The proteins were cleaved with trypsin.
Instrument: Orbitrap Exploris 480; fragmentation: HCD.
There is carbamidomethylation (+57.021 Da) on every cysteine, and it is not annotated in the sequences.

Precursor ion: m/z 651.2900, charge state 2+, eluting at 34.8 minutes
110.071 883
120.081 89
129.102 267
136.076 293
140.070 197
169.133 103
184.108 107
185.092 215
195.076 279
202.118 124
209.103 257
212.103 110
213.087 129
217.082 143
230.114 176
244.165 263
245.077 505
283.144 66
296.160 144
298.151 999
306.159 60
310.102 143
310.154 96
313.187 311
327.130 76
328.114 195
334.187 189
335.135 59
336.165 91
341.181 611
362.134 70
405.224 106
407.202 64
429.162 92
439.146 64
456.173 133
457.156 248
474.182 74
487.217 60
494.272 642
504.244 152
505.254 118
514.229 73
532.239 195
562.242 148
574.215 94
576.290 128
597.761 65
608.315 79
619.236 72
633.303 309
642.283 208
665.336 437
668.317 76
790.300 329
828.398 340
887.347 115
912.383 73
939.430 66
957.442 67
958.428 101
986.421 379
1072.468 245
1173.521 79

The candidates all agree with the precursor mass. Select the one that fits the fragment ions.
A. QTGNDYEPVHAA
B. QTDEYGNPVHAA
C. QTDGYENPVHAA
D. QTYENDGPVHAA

It is B, QTDEYGNPVHAA.

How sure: 99%
Assignments: 298.15 -> y3, 494.27 -> y5, 608.32 -> y6, 665.34 -> y7, 828.40 -> y8, 957.44 -> y9, 1072.47 -> y10, 1173.52 -> y11, 230.11 -> b2, 474.18 -> b4, 939.43 -> y9-18, 212.10 -> b2-18, 213.09 -> b2-17, 327.13 -> b3-18, 328.11 -> b3-17, 456.17 -> b4-18, 457.16 -> b4-17, 619.24 -> b5-18, 790.30 -> b7-18, 887.35 -> b8-18, 986.42 -> b9-18, 562.24 -> b10-18^2, 597.76 -> b11-18^2, 202.12 -> a2, 642.28 -> precursor-18^2, 209.10 -> int. HA, 217.08 -> int. TD, 245.08 -> int. DE, 334.19 -> int. PVH, 335.14 -> int. YGN, 405.22 -> int. PVHA, 110.07 -> imm(H), 136.08 -> imm(Y)